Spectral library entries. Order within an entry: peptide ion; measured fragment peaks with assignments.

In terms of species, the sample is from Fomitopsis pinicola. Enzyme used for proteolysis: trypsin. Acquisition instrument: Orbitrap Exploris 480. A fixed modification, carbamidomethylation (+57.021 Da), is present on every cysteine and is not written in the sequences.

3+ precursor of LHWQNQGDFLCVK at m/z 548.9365
mass:120.081 i:48 label:imm. F
mass:129.103 i:26 label:y1-H2O
mass:130.065 i:9
mass:130.087 i:12 label:y1-NH3
mass:133.044 i:7 label:imm. C(cam)
mass:136.062 i:5
mass:136.076 i:14
mass:146.478 i:6
mass:147.113 i:9 label:y1
mass:159.092 i:11 label:imm. W
mass:166.061 i:8
mass:175.118 i:12
mass:226.549 i:100
mass:234.123 i:8
mass:246.178 i:6 label:y2
mass:251.151 i:24 label:b2
mass:274.120 i:7
mass:331.657 i:7 label:b5-NH3²⁺
mass:364.196 i:10
mass:389.192 i:6 label:y3-NH3
mass:406.213 i:25 label:y3
mass:437.232 i:17 label:b3
mass:439.996 i:12
mass:460.948 i:7
mass:489.238 i:9
mass:506.273 i:28
mass:519.294 i:7 label:y4
mass:530.995 i:18
mass:531.991 i:10
mass:572.292 i:15
mass:593.231 i:10
mass:649.367 i:7
mass:666.362 i:10 label:y5
mass:676.375 i:16
mass:781.391 i:7 label:y6
mass:838.409 i:15 label:y7
mass:872.513 i:9
Estimated confidence: 99%

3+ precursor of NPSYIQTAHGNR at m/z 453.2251
mass:120.081 i:11
mass:123.866 i:9
mass:128.107 i:15
mass:129.102 i:63
mass:130.086 i:32
mass:136.076 i:50 label:imm. Y
mass:147.113 i:57
mass:157.098 i:24
mass:173.128 i:67
mass:175.119 i:100 label:y1
mass:183.113 i:16
mass:185.941 i:10
mass:189.084 i:10
mass:195.076 i:13 label:b2-NH3
mass:201.123 i:56
mass:212.102 i:19 label:b2
mass:218.150 i:12
mass:218.953 i:10
mass:223.107 i:16
mass:226.536 i:69
mass:226.568 i:53
mass:242.124 i:30 label:y4²⁺
mass:249.161 i:12
mass:251.103 i:14
mass:264.956 i:10
mass:265.084 i:19
mass:285.883 i:13
mass:335.191 i:28
mass:346.182 i:22 label:y3
mass:353.150 i:11
mass:358.141 i:19
mass:359.193 i:28
mass:383.195 i:17
mass:383.684 i:22 label:y7-NH3²⁺
mass:392.195 i:12 label:y7²⁺
mass:442.208 i:18
mass:445.252 i:17
mass:448.737 i:14 label:y8²⁺
mass:483.240 i:31 label:y4
mass:484.253 i:24
mass:502.264 i:17
mass:533.294 i:27
mass:534.308 i:11
mass:554.279 i:16 label:y5
mass:573.792 i:17
mass:606.309 i:40
mass:620.325 i:35
mass:647.311 i:28
mass:655.325 i:27 label:y6
mass:665.373 i:12
mass:705.379 i:36
mass:732.400 i:20
mass:783.385 i:29 label:y7
mass:806.422 i:28
Estimated confidence: 99%